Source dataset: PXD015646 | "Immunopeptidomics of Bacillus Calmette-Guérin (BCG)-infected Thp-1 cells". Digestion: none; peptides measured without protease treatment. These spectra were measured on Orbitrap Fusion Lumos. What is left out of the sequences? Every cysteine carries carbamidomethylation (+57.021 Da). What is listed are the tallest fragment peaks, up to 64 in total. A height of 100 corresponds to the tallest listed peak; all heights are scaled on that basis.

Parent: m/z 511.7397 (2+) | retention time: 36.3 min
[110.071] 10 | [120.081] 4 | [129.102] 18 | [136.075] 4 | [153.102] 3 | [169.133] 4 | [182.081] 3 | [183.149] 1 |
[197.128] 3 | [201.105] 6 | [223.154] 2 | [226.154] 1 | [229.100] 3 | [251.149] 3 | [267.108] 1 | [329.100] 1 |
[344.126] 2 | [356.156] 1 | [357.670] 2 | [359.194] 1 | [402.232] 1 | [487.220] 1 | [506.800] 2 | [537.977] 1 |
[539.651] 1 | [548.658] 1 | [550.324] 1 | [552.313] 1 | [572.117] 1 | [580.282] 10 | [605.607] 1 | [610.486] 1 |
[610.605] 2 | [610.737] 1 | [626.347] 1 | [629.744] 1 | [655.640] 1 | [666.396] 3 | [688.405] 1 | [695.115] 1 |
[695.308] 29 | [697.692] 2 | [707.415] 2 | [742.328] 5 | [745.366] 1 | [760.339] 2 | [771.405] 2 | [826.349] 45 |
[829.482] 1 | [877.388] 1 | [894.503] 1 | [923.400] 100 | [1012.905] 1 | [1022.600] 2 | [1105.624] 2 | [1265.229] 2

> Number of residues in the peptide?
A total of 9 residues.

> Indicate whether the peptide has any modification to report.
No, nothing to report.

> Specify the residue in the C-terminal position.
Tyrosine, i.e. Y.

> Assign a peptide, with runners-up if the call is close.
#1 VPMDGRNAY (99%)

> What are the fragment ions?
  923.40 y8
  826.35 y7
  695.31 y6
  580.28 y5
  201.11 PM-28 internal
  136.08 immonium Y
  169.13 a2
  229.10 PM internal
  197.13 b2
  182.08 y1
  344.13 PMD internal

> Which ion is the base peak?
m/z 923.400 is due to y8, that is, the last 8 residues (PMDGRNAY), charge 1+.

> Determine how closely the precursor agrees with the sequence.
The calculated m/z is 511.7398, so the error is -0.3 ppm.

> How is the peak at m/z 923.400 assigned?
m/z 923.400 is labelled y8, which refers to the last 8 residues (PMDGRNAY), charge 1+.